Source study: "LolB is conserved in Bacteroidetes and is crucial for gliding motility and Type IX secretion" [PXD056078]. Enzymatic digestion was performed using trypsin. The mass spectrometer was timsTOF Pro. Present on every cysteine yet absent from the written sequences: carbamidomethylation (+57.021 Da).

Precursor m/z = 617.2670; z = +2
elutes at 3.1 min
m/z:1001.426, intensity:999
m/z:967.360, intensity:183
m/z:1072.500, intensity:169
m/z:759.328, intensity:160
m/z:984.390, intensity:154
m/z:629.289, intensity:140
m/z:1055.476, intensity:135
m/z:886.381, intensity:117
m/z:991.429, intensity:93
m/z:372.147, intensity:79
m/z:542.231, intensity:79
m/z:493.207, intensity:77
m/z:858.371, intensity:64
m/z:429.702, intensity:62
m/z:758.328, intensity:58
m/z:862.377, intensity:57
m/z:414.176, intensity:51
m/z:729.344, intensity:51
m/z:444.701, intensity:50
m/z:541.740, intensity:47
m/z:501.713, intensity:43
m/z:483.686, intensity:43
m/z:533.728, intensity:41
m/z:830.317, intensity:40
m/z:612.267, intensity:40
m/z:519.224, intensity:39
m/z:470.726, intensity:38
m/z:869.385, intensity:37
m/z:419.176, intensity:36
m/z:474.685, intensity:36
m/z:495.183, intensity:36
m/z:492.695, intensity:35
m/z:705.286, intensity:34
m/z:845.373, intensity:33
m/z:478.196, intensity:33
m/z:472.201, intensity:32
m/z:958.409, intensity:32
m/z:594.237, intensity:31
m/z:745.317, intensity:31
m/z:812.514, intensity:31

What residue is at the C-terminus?
Aspartate (D).

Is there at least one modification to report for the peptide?
No, none.

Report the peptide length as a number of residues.
Residues: 10.

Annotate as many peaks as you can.
b3 (372.147) | internal EQDV (472.201) | b8-NH3^2+ (492.695) | b9-H2O^2+ (541.740) | b9-NH3^2+ (542.231) | b5-NH3 (612.267) | b5 (629.289) | b6 (758.328) | y7 (862.377) | b7 (886.381) | b8-NH3 (984.390) | y8 (991.429) | b8 (1001.426)

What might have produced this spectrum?
NQEKEEQDVD - 99%

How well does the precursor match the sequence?
m/z calculated: 617.2651. Resulting error: +3.0 ppm.

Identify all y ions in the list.
y7 and y8.